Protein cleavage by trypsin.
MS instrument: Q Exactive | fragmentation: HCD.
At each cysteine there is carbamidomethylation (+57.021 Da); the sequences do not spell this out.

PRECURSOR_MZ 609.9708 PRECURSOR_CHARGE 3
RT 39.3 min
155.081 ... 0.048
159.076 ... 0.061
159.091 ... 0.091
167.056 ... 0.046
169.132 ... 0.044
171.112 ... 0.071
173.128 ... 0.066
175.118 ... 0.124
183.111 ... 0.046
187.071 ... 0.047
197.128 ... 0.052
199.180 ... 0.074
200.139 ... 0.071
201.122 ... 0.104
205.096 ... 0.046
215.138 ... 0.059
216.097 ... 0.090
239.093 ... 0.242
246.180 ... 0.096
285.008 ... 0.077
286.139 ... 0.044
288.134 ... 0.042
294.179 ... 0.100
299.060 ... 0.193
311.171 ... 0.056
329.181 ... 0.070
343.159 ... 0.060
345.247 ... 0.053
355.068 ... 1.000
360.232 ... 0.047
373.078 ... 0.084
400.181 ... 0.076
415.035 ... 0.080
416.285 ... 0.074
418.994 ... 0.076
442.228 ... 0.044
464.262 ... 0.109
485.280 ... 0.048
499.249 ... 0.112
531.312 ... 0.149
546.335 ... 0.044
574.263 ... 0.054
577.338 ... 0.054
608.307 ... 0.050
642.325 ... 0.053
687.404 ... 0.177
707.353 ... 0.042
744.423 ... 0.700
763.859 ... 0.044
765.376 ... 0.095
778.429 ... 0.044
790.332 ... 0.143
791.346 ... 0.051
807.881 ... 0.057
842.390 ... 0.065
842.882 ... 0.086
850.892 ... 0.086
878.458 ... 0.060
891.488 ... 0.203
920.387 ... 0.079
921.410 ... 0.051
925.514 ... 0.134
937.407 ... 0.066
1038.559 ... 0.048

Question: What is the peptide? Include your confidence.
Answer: LSQMNTDFFGGVDAVVK
Probability correct: 0.99

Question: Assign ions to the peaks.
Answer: y2 at 246.180, y3 at 345.247, y3²⁺ at 173.128, y4 at 416.285, y5 at 531.312, y7 at 687.404, y8 at 744.423, y9 at 891.488, y10 at 1038.559, b2 at 201.122, b3 at 329.181, b5 at 574.263, b7 at 790.332, b8 at 937.407, b2-H2O at 183.111, b3-H2O at 311.171, b8-NH3 at 920.387, VDA internal at 286.139, GVDA internal at 343.159

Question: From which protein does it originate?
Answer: Coatomer subunit alpha (LOC104238264, A0A1U7XVB3, Nicotiana sylvestris), residues 181 to 197 (other genes whose proteins hold it: 5).

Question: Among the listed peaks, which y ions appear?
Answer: y2, y3, y4, y5, y7, y8, y9 and y10.